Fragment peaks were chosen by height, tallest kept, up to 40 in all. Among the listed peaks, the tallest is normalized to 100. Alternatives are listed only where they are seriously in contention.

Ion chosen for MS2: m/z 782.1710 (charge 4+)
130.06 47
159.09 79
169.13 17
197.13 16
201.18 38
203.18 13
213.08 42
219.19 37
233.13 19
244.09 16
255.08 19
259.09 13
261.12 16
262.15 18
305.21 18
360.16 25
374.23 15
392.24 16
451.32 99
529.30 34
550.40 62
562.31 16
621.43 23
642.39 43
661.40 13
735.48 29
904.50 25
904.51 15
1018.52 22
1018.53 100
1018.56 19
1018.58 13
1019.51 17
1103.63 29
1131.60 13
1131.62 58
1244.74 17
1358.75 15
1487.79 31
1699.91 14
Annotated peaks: 360.16: internal PDF, 392.24: b1+, 451.32: y1+, 529.30: b2+, 550.40: y2+, 621.43: y3+, 642.39: b3+, 735.48: y4+, 904.50: b5+, 1018.53: b6+, 1103.63: a7+, 1131.62: b7+, 1358.75: b9+, 1487.79: b10+
Call: [+304.2054]-SHLFDNIINEPDFWTDAANAVK[+304.2054] - 0.99
Mods: an iTRAQ 8-plex tag on the N-terminus and an iTRAQ 8-plex tag on K22
Molecular formula: C128[13C]14H213N35[15N]2O42
Calculated monoisotopic mass: 3124.6079 Da
Mass error: +15.0 ppm
Protein: protein-serine/threonine phosphatase (Ahy_B03g066170, A0A445A3G6)
Residues: 84-105
Precursor neutral mass: 3124.655 Da
Stretches of unproven order: F4-D5, I8-N9, P11-A18

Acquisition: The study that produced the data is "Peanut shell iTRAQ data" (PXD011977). Sample origin: Arachis hypogaea. Sample conditions: run type: fraction series; material: shell; extract: high-pH reversed-phase peptide fraction; itraq channels: mixed treatment conditions. The proteins were cleaved with trypsin. Tandem mass spectra were obtained on TripleTOF 5600.